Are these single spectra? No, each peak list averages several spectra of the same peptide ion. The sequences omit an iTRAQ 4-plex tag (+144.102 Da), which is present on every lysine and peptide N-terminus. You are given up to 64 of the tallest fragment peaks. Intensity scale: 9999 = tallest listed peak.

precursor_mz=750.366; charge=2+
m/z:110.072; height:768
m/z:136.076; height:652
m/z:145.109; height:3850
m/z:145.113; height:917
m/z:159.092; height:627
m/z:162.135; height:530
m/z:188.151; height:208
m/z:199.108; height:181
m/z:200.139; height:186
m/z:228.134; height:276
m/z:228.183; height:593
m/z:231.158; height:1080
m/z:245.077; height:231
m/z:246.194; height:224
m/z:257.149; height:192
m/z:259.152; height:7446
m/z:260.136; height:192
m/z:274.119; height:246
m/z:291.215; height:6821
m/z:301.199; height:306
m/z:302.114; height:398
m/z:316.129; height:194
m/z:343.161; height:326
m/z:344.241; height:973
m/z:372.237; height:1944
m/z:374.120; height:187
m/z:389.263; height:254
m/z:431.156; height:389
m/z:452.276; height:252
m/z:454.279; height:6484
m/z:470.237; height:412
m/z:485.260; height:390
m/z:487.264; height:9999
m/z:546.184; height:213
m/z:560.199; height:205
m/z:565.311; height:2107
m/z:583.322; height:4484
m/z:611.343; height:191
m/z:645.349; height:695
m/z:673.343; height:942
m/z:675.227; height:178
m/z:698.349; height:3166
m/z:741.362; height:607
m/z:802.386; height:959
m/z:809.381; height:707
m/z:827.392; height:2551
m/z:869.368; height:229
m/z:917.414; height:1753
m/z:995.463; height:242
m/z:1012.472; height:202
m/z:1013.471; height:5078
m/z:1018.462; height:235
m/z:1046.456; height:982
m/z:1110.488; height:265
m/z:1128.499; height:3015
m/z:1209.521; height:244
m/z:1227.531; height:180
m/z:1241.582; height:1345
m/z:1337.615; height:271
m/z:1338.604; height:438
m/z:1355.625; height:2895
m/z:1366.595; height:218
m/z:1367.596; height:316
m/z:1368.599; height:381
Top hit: NIDWEDEYK [99%]
PTMs: only the fixed ones | Share of listed intensity explained: 86% | Order not fixed by the main ion series: none
Peak labels:
immonium Y	136.076
intact tag	145.109
immonium W	159.092
a(1)	231.158
int. ED	245.077
b(1)	259.152
int. DW-CO	274.119
y(1)	291.215
int. DW	302.114
int. WE	316.129
a(2)	344.241
b(2)	372.237
int. EDE	374.120
int. DWE	431.156
y(2)	454.279
b(3)-NH3	470.237
b(3)	487.264
int. DWED	546.184
int. WEDE	560.199
y(3)-H2O	565.311
y(3)	583.322
a(4)	645.349
b(4)	673.343
y(4)	698.349
precursor-H2O 2+	741.362
b(5)	802.386
y(5)-H2O	809.381
y(5)	827.392
b(6)	917.414
y(6)-H2O	995.463
y(6)	1013.471
a(7)	1018.462
b(7)	1046.456
y(7)-H2O	1110.488
y(7)	1128.499
b(8)	1209.521
y(8)	1241.582

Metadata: The sample originates from Plasmodium falciparum. How were the ions fragmented? By HCD.